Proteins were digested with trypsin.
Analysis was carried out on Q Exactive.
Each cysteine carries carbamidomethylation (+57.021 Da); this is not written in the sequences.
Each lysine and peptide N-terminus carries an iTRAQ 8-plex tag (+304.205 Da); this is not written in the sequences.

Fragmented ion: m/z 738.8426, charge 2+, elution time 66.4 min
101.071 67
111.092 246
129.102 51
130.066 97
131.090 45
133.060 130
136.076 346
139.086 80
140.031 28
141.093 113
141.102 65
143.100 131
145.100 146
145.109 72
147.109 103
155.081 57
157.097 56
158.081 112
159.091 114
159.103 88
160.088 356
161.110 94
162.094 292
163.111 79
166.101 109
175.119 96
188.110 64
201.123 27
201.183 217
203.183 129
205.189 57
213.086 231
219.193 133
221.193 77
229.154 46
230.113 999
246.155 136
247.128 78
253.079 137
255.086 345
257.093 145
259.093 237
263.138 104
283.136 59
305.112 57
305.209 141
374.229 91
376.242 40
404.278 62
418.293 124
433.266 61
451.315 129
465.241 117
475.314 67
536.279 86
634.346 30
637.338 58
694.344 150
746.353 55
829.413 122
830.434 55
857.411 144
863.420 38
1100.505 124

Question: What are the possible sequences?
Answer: CATGYWGFPN
Estimated confidence: 99%
Other contenders: nothing close

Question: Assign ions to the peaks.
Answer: 230.113 y2 | 136.076 imm Y | 213.086 y2-NH3 | 694.344 b4 | 857.411 b5 | 305.209 whole tag | 133.060 y1 | 1100.505 b7 | 829.413 a5 | 465.241 b1 | 159.091 imm W | 536.279 b2

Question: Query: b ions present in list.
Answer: b1, b2, b4, b5 and b7.

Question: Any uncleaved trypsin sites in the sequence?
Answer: No missed cleavages.

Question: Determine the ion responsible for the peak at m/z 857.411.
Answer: m/z 857.411 is identified as b5, representing the first 5 residues (CATGY), charge 1+.

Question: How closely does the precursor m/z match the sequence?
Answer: The m/z calculates to 738.8478, so the error is -7.0 ppm.